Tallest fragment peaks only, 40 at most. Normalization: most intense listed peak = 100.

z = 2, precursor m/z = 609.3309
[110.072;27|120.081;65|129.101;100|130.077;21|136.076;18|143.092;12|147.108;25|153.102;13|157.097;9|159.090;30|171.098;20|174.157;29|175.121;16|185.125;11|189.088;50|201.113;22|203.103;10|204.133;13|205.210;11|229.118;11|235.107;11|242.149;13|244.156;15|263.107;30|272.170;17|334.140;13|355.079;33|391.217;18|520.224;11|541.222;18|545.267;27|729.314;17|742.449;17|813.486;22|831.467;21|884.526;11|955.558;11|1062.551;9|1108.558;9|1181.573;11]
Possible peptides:
* FDAAAGIQLSPK: 85%
Modifications: none
Elemental formula: C55H88N14O17
Explained intensity: 23%
Bonds covered: 4 of 11
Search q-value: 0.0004
Order not fixed by the main ion series: F1-D2, G6-K12
Annotation:
ion	m/z
imm. F	120.081
a2	235.107
internal AGI	242.149
b2	263.107
b3	334.140
y7	742.449
y8	813.486
y9	884.526
y10	955.558

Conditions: Enzyme used for proteolysis: trypsin.